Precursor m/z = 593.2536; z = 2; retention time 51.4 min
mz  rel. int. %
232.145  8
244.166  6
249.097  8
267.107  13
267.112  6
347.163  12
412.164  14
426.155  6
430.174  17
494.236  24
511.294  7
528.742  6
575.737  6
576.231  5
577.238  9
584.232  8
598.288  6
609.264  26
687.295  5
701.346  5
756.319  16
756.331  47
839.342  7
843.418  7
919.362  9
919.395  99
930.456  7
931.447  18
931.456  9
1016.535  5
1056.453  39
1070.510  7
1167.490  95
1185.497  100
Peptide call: EHYFDFN(+0.98)GR (0.95)
Modified residues: deamidation on N7 | Formula: C54H68N14O17 | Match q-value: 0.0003
Peak annotations:
1185.497  prec+
919.395  y7+
756.331  y6+
1056.453  y8+
609.264  y5+
494.236  y4+
430.174  b3+
412.164  b3-H2O+
267.107  b2+
347.163  y3+
577.238  b4+
232.145  y2+
249.097  b2-H2O+
839.342  b6+

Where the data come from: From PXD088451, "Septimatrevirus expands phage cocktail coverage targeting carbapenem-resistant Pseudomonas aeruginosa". Protein digestion was performed with trypsin. What were the spectra measured on? timsTOF HT.